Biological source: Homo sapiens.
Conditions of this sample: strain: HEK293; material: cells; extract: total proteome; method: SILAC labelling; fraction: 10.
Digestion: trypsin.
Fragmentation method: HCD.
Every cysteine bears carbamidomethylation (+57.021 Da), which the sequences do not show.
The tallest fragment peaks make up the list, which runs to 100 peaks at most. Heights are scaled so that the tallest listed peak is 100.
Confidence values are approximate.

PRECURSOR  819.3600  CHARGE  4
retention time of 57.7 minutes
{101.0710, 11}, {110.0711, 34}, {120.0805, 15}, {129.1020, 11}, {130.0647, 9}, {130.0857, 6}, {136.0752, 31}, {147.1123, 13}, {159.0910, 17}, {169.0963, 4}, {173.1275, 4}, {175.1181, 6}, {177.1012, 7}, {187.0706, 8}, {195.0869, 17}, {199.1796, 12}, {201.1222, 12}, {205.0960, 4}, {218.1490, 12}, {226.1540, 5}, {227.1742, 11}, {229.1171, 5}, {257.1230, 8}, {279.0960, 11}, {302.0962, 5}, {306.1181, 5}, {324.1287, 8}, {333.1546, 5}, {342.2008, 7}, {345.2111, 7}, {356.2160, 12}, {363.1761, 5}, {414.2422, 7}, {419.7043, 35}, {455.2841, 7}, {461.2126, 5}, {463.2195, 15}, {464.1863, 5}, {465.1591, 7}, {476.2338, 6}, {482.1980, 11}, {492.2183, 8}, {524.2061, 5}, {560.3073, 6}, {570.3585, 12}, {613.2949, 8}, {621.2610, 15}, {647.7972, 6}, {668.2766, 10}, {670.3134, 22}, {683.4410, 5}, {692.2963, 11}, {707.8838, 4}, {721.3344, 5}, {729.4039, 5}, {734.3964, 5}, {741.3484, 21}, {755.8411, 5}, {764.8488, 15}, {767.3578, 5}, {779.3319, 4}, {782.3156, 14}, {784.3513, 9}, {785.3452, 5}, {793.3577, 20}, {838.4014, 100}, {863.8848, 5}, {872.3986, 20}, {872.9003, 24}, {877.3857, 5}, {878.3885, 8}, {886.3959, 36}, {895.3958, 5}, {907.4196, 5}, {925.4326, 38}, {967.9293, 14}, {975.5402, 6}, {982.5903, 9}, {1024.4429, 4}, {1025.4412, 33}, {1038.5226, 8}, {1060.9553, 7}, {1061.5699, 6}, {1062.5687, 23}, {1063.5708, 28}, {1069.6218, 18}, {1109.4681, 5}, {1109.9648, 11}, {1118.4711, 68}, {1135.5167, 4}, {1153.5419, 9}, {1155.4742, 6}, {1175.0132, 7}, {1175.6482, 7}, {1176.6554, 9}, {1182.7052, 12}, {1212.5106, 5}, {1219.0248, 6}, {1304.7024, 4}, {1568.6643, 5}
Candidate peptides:
- HGESAWNLENRFSGWYDADLSPAGHEEAK via the M+1 peak (highly likely)
Elemental formula: C144H201N41O48 | Theoretical neutral mass: 3272.4548 Da | Share of listed intensity explained: 68% | Protein match: Phosphoglycerate mutase 1 (PGAM1, P18669) | Taxon: Homo sapiens | Precursor neutral mass: 3273.411 Da (M+1 peak) | Order not fixed by the main ion series: H1-G2, S4-A5, N10-R11
Ion assignments: y(1) +K (147.1123); y(2) +A (218.1490); y(4) +EE (476.2338); y(5) +H (613.2949); y(6) +G (670.3134); y(7) +A (741.3484); y(8) +P (838.4014); y(8)^2+ (419.7043); y(9) +S (925.4326); y(9)^2+ (463.2195); y(10) +L (1038.5226); y(11) +D (1153.5419); b(2) +HG (195.0869); b(3) +E (324.1287); b(5) +SA (482.1980); b(6) +W (668.2766); b(7) +N (782.3156); b(8) +L (895.3958); b(9) +E (1024.4429); b(11)^2+ +NR (647.7972); b(12)^2+ +F (721.3344); b(13)^2+ +S (764.8488); b(14)^2+ +G (793.3577); b(15)^2+ +W (886.3959); b(16)^2+ +Y (967.9293); b(17)^2+ +D (1025.4412); b(18)^2+ +A (1060.9553); b(19)^2+ +D (1118.4711); b(20)^2+ +L (1175.0132); y(1)-H2O (129.1020); y(1)-NH3 (130.0857); y(2)-NH3 (201.1222); y(9)-H2O (907.4196); b(3)-H2O (306.1181); b(5)-H2O (464.1863); b(8)-H2O (877.3857); b(13)-H2O^2+ (755.8411); b(14)-H2O^2+ (784.3513); b(19)-H2O^2+ (1109.4681); b(19)-NH3^2+ (1109.9648); internal PA (169.0963); internal GE (187.0706); internal DL (229.1171); internal YD (279.0960); internal DAD (302.0962); internal PAGH (363.1761); internal YDAD (465.1591); internal PAGHE (492.2183); internal PAGHEE (621.2610); H immonium (110.0711); F immonium (120.0805); Y immonium (136.0752); W immonium (159.0910); b(8)-H2O isotope (878.3885)